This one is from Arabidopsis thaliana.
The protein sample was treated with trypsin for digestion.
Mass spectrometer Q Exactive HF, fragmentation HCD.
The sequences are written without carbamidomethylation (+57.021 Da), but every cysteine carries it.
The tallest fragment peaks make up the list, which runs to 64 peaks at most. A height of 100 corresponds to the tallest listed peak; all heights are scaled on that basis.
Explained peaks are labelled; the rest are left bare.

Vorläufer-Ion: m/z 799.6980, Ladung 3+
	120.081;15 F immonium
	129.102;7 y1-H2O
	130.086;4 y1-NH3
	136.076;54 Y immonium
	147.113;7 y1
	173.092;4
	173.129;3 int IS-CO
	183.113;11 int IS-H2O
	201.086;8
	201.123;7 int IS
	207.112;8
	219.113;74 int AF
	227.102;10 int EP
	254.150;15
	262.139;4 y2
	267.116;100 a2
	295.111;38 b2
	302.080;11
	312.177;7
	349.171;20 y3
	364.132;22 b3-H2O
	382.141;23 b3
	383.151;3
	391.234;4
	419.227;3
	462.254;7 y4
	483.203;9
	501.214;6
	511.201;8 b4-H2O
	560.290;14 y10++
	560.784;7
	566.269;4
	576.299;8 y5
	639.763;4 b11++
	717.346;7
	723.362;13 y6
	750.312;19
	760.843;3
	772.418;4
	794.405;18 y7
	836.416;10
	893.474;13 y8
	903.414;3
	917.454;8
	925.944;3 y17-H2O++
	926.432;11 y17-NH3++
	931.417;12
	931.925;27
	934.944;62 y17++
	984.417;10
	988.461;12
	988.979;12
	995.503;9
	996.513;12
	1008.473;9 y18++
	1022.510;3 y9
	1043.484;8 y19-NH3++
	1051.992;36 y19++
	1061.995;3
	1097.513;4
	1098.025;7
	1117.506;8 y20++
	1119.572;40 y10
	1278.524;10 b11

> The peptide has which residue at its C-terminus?
The residue is lysine (K).

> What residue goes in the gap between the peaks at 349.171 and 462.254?
A gap of 113.083 fits leucine or isoleucine (L/I), residue mass 113.084.

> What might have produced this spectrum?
{"YMSFPGSHNQEPEVAFNISDK": 0.99}

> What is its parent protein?
A_IG002N01.4 protein (A_IG002N01.4, O04604), residues 782 to 802; the same sequence is also encoded elsewhere (other genes: 6).